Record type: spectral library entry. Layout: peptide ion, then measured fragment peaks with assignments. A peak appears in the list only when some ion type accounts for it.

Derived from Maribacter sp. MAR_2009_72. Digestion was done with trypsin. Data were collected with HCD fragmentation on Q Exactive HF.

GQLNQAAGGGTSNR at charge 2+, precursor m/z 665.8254
169.0597(297) "b2-NH3"
175.1187(329) "y1"
186.0866(599) "b2"
243.1079(332) "int NQ"
289.1622(542) "y2"
648.3059(637) "y7"
719.3380(999) "y8"
790.3821(953) "y9"
918.4277(318) "y10"
1032.4910(475) "y11"
Confidence in the match: 0.99

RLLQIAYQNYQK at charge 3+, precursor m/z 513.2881
129.1021(489) "y1-H2O"
130.0862(145) "y1-NH3"
136.0755(999) "Imm-Y"
147.1128(215) "y1"
256.1714(90) "b4++"
257.1615(46) "y2-H2O"
258.1436(57) "y2-NH3"
275.1711(36) "y2"
383.2768(134) "b3"
406.1709(74) "int YQN"
438.2339(64) "y3"
483.3404(56) "a4"
511.3347(580) "b4"
552.2778(110) "y4"
624.4196(310) "b5"
663.3133(83) "y5-NH3"
667.4633(66) "a6"
680.3324(75) "y5"
695.4566(193) "b6"
843.3966(227) "y6"
914.4327(142) "y7"
Confidence in the match: 0.99

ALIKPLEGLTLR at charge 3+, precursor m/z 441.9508
102.0554(161) "Imm-E"
129.1139(30) "Imm-R"
157.1336(999) "a2"
175.1189(276) "y1"
185.1285(342) "b2"
254.1497(65) "int GLT-H2O"
271.1764(74) "y2-NH3"
272.1623(31) "int GLT"
288.2034(87) "y2"
298.2121(37) "b3"
339.2395(70) "int IKP"
340.1875(87) "int PLE"
449.7714(271) "y8++"
502.3357(110) "y4"
504.8123(50) "y9-H2O++"
513.8176(147) "y9++"
559.3564(506) "y5"
636.4435(49) "b6"
670.3884(78) "y6-H2O"
688.3972(235) "y6"
801.4817(90) "y7"
822.5063(52) "b8"
880.5224(82) "y8-H2O"
898.5345(830) "y8"
Confidence in the match: 0.99